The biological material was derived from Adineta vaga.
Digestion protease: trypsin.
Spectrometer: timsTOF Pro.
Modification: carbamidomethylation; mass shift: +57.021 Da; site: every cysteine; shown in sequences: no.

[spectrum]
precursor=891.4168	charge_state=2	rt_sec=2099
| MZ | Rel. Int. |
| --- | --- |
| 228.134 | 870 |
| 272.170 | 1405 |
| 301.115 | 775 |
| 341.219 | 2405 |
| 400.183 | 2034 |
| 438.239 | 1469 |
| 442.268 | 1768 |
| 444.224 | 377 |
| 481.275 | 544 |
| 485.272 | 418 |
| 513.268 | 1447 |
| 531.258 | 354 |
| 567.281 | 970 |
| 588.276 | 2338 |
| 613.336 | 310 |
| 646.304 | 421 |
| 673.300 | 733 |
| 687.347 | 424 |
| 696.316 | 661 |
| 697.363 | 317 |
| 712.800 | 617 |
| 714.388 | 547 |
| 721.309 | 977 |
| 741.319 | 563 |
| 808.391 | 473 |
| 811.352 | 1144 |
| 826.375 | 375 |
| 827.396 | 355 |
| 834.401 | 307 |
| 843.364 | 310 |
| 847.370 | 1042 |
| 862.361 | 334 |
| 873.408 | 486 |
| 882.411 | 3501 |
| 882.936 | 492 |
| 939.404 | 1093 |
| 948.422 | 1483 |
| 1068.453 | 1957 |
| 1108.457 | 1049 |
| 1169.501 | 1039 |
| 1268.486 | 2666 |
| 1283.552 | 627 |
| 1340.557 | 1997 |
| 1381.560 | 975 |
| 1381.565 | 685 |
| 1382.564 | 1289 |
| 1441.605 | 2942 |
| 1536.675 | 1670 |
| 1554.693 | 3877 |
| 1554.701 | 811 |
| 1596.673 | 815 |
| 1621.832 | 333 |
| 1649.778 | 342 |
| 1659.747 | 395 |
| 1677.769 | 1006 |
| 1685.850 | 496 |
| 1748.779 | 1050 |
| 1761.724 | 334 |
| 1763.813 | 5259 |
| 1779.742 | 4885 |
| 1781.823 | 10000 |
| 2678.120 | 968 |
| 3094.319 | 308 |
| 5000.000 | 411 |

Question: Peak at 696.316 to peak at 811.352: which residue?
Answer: The gap comes to 115.036. The residue that fits is aspartate (D), residue mass 115.027.

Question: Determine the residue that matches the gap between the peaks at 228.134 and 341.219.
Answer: Between the peaks lies a gap of 113.085, matching leucine or isoleucine (L/I), for which the residue mass is 113.084.

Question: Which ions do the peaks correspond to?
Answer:
ion	m/z
b2	228.134
b3	341.219
y3	438.239
b4	442.268
b5-H2O	481.275
y4	567.281
b6	613.336
y5	696.316
b7-NH3	697.363
y12-NH3++	712.800
b7	714.388
y12++	721.309
y6	811.352
y14++	834.401
p-H2O++	882.411
y7	939.404
y8	1068.453
y9	1169.501
y10	1283.552
y11	1340.557
y12	1441.605
y13-H2O	1536.675
y13	1554.693
y14-H2O	1649.778
p	1781.823

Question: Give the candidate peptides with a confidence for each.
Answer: NLLTGNTEQDEEYQK
Reliability: 99%
Another precursor seems to contribute: NADVICCTCVGSGDPR/2 at m/z 890.88, with b3 301.115, b4 400.183, y4 444.224, b5 513.268, y5 531.258, y6 588.276, b6 673.300, y7 687.347, y9 948.422, y10 1108.457, y11 1268.486, y12 1381.565